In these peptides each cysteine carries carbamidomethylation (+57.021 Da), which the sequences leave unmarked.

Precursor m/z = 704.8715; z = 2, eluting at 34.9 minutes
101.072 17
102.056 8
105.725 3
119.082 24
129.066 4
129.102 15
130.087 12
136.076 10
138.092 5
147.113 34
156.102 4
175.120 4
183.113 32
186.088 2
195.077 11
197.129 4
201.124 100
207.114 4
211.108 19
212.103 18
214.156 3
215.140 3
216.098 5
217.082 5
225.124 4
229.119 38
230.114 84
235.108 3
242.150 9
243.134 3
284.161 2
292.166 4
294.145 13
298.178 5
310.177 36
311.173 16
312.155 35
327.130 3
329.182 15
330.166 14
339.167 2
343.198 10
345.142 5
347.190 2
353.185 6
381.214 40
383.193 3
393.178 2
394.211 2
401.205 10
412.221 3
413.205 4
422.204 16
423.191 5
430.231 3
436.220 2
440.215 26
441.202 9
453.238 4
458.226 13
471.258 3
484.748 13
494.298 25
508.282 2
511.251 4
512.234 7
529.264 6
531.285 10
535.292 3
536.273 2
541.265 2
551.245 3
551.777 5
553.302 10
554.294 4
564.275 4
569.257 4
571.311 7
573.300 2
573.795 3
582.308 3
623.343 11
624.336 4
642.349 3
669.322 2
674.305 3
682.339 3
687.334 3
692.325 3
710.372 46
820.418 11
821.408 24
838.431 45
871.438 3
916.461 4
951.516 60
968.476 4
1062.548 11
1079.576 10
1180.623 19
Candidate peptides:
- EVTQLQSEIAYK (0.99)
Modifications: none | Error: +2.8 ppm | Intensity explained: 78% | Cleavages seen: 10 of 11 | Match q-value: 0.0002 | Residues the ladder does not order: E1-V2
Peak identities:
201.124: a(2)
230.114: internal-TQ
951.516: y(8)
710.372: y(6)
838.431: y(7)
381.214: y(3)
229.119: b(2)
310.177: y(2)
312.155: b(3)-H2O
147.113: y(1)
440.215: b(4)-H2O
494.298: y(4)
821.408: y(7)-NH3
1180.623: y(10)
211.108: b(2)-H2O
212.103: internal-TQ-H2O
101.072: Imm-Q
311.173: internal-VTQ-H2O
329.182: internal-VTQ
129.102: y(1)-H2O
330.166: b(3)
458.226: b(4)
130.087: y(1)-NH3
820.418: y(7)-H2O
623.343: y(5)
1062.548: y(9)-NH3
1079.576: y(9)
136.076: Imm-Y
343.198: internal-TQL
531.285: y(9)-H2O++
401.205: internal-SEIA
553.302: b(5)-H2O
242.150: internal-QL
441.202: b(4)-NH3
102.056: a(1)
571.311: b(5)
345.142: internal-QSE
216.098: internal-QS
217.082: internal-SE
207.114: internal-AY-CO
292.166: y(2)-H2O
225.124: internal-EI-H2O
430.231: a(4)
471.258: internal-TQLQ
327.130: internal-QSE-H2O
215.140: internal-EI-CO
214.156: internal-QL-CO
243.134: internal-EI
582.308: y(10)-NH3++
682.339: b(6)-NH3
235.108: internal-AY

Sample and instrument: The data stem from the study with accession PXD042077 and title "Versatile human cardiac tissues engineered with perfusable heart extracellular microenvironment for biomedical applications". Organism of origin: Sus scrofa domesticus. Decellularized porcine heart extracellular matrix (HEM) hydrogel, used as a scaffold for engineered human cardiac tissues, was profiled by bottom-up proteomics. The design tests reproducibility across production batches from one donor (A#1–A#3) and across different donor hearts (A, B, C). Sample details: material: decellularized heart extracellular matrix hydrogel. For digestion, trypsin was used. Run on Q Exactive HF, fragmented with HCD.